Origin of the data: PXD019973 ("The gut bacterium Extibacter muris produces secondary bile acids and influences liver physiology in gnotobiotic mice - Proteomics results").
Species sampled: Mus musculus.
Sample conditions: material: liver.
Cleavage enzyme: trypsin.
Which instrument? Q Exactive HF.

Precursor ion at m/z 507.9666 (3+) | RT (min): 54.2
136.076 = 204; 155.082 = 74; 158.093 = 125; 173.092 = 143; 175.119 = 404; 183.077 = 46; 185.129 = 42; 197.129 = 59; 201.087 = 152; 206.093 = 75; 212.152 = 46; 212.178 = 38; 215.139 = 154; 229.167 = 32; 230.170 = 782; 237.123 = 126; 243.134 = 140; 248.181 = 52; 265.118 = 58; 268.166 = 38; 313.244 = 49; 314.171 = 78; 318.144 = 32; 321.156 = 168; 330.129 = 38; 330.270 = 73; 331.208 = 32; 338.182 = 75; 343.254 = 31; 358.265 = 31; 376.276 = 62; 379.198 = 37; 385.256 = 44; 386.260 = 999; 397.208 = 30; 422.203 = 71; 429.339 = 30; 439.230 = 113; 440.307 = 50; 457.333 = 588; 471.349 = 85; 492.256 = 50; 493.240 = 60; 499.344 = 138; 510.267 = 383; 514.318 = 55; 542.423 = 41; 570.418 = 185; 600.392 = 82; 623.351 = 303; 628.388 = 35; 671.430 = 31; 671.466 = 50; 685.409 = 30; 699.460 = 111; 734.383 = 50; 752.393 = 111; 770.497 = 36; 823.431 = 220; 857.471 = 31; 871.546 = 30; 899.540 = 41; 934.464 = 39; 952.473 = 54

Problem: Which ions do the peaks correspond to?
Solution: 175.12 -> y1, 338.18 -> y2, 439.23 -> y3, 510.27 -> y4, 623.35 -> y5, 752.39 -> y6, 823.43 -> y7, 952.47 -> y8, 457.33 -> b2, 570.42 -> b3, 699.46 -> b4, 770.50 -> b5, 899.54 -> b6, 158.09 -> y1-NH3, 321.16 -> y2-NH3, 422.20 -> y3-NH3, 492.26 -> y4-H2O, 493.24 -> y4-NH3, 734.38 -> y6-H2O, 934.46 -> y8-H2O, 440.31 -> b2-NH3, 429.34 -> a2, 542.42 -> a3, 671.47 -> a4, 871.55 -> a6, 155.08 -> AT-H2O internal, 173.09 -> AT internal, 183.08 -> EA-H2O internal, 185.13 -> IA internal, 201.09 -> EA internal, 215.14 -> LE-CO internal, 237.12 -> TY-CO internal, 243.13 -> LE internal, 265.12 -> TY internal, 314.17 -> LEA internal, 330.13 -> EAE internal, 471.35 -> K[+229.1629]L internal, 600.39 -> K[+229.1629]LE internal, 671.43 -> K[+229.1629]LEA internal, 136.08 -> Imm-Y, 230.17 -> cleaved tag

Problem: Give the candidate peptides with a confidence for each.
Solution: VK[+229.1629]LEAEIATYR, probability 0.99